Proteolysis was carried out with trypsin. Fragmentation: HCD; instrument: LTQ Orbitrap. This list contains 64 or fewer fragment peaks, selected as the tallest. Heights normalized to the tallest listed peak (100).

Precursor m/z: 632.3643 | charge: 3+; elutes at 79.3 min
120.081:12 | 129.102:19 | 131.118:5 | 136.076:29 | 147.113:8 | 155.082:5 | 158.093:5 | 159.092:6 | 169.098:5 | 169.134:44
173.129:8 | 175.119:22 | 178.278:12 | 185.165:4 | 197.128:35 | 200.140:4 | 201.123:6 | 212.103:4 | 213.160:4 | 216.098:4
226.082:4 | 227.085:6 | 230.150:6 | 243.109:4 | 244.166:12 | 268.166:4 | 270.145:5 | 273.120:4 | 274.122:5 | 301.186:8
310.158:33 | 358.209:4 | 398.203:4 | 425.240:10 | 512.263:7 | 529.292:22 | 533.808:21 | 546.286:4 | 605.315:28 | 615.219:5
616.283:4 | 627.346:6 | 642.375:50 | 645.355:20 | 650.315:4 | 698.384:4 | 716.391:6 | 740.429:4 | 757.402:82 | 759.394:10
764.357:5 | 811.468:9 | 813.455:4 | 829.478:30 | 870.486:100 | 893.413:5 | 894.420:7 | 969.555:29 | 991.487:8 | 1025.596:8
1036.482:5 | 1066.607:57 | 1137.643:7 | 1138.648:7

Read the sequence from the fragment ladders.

The precursor ion (m/z 632.3643, charge 3+) has a neutral mass of 1894.071 Da.

y ions in order from the C-terminus, measured from water plus a proton (19.018):
y1 175.119: +156.101 = R
y2 529.292: +354.173 = K(+226.08)
y3 642.375: +113.083 = L/I
y4 757.402: +115.027 = D
y5 870.486: +113.084 = L/I
y6 969.555: +99.069 = V
y7 1066.607: +97.052 = P
y8 1137.643: +71.036 = A
Intact peptide (MH+) less the final y ion: 757.44 = residues not identified by this step

b ladder from the N-terminus, baseline proton = 1.007:
b2 230.150: +229.143 = a gap, perhaps K + T
b3 358.209: +128.059 = Q
b5 546.286: +188.077 = a gap, perhaps G + M, or S + T
b6 645.355: +99.069 = V
b8 829.478: +184.123 = a gap, perhaps A + L/I
b10 1025.596: +196.118 = a gap, perhaps P + V

b 645.355 plus y 1137.643 differs from the neutral mass plus two protons by 113.09 = L/I

Sequence with mass gaps: <gap 229.143>Q<gap 188.077>VLAPVLDLK[Biotin]R. Leu and Ile weigh the same, so both are written L.

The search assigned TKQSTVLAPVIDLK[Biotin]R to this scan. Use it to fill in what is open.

229.143 Da is TK, whose residues add up to 229.143.
188.077 Da is ST, whose residues add up to 188.080.
Total: 1894.071 Da calculated, 1894.071 Da from the precursor.

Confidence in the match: fairly high
Peak annotations:
  158.093 y1-NH3
  169.098 internal-AP
  169.134 internal-PV-CO
  173.129 internal-TV-CO
  175.119 y1
  185.165 internal-VL-CO
  197.128 internal-PV
  201.123 internal-TV
  213.160 internal-VL
  216.098 internal-QS
  230.150 b2
  268.166 internal-APV
  358.209 b3
  425.240 internal-PVID
  512.263 y2-NH3
  529.292 y2
  533.808 y7++
  546.286 b5
  627.346 b6-H2O
  642.375 y3
  645.355 b6
  740.429 b7-H2O
  757.402 y4
  811.468 b8-H2O
  829.478 b8
  870.486 y5
  969.555 y6
  1025.596 b10
  1066.607 y7
  1137.643 y8
  1138.648 y8 isotope